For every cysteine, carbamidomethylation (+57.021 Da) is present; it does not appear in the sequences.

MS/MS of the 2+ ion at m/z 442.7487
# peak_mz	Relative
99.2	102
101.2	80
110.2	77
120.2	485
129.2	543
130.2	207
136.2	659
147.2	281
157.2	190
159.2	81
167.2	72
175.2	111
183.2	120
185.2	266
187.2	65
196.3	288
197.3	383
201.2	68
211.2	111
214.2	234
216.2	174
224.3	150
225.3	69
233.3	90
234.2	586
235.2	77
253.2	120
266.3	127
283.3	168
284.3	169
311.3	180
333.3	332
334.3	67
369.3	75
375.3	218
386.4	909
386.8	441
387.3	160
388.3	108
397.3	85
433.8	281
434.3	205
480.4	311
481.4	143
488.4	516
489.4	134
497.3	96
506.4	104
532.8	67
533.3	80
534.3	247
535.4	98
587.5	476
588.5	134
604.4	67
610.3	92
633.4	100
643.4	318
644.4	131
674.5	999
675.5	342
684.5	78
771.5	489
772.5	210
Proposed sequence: QIYFVSK
Probability: 0.99
Modifications: none
Elemental formula: C43H65N9O11
Theoretical neutral mass: 883.4804 Da
Share of listed intensity explained: 34%
Bonds covered: 5 of 6
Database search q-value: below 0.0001
Precursor neutral mass: 883.483 Da
Residues whose order the peaks leave open: Q1-I2
Fragment ions: 101.2 = a1; 120.2 = imm. F; 129.2 = y1-H2O; 136.2 = imm. Y; 147.2 = y1; 214.2 = a2; 216.2 = y2-H2O; 224.3 = b2-H2O; 234.2 = y2; 333.3 = y3; 433.8 = prec-H2O++; 480.4 = y4; 534.3 = b4-H2O; 633.4 = b5-H2O; 643.4 = y5; 644.4 = y5 M+1

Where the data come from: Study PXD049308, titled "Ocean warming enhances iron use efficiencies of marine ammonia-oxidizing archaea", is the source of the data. Sample origin: Nitrosopumilus maritimus SCM1. Recorded for this sample: strain: SCM1; material: whole cells; medium: trace metal clean medium with 1 mM ammonia. The sample was digested using trypsin. MS/MS acquired on Orbitrap Fusion. MS2 resolution: low (0.5 m/z tolerance).